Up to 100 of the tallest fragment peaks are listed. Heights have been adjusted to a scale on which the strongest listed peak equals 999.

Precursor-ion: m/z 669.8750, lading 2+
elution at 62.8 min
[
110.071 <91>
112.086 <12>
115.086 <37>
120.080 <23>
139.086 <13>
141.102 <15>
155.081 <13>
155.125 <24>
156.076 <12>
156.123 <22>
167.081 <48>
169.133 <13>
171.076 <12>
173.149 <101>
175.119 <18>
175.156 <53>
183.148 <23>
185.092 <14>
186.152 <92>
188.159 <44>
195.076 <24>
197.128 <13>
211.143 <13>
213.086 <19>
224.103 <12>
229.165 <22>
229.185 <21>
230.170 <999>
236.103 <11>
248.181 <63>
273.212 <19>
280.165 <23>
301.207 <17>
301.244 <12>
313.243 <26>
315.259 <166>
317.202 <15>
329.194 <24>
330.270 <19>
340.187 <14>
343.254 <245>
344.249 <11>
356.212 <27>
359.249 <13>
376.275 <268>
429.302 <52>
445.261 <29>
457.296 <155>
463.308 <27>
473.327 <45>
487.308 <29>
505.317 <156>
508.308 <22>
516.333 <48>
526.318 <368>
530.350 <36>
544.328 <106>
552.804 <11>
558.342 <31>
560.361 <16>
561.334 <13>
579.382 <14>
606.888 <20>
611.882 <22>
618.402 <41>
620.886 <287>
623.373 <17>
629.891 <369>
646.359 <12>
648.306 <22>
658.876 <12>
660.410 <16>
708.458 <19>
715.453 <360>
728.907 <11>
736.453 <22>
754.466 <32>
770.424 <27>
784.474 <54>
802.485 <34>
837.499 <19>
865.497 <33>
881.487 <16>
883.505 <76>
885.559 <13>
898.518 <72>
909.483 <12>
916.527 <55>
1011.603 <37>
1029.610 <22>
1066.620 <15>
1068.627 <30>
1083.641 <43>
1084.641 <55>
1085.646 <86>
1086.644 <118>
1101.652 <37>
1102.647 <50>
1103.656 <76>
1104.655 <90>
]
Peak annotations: [(230.170, "cleaved tag"), (526.318, "b3-H3PO4"), (715.453, "y4"), (620.886, "precursor-H3PO4^2"), (376.275, "y1"), (343.254, "b1"), (315.259, "a1"), (505.317, "y2"), (457.296, "b2"), (898.518, "y6-H3PO4"), (784.474, "y5-H3PO4"), (429.302, "a2"), (618.402, "y3"), (865.497, "b6-H3PO4"), (487.308, "y2-H2O"), (736.453, "b5-H3PO4"), (623.373, "b4-H3PO4"), (340.187, "int. PLE"), (359.249, "y1-NH3")]
Sequences that fit:
  (tmt)-LNS(ph)PLEK(tmt) (prob. 99%)
Modifications: a TMT 6/10/11-plex tag on the N-terminus, phosphorylation on S3 and a TMT 6/10/11-plex tag on K7 | Theoretical neutral mass: 1337.7362 Da | Backbone bonds with an ion: 6 of 6 | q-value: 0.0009 | Species: Homo sapiens

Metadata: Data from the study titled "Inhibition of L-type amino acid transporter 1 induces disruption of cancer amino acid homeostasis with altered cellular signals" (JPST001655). The sample under study is from Homo sapiens. Conditions of this sample: material: biliary tract cancer cells; strain: KKU-100; time: 15 min; extract: Fe(III)-IMAC phosphopeptide enrichment. Digested with trypsin. Acquisition was done on Q Exactive.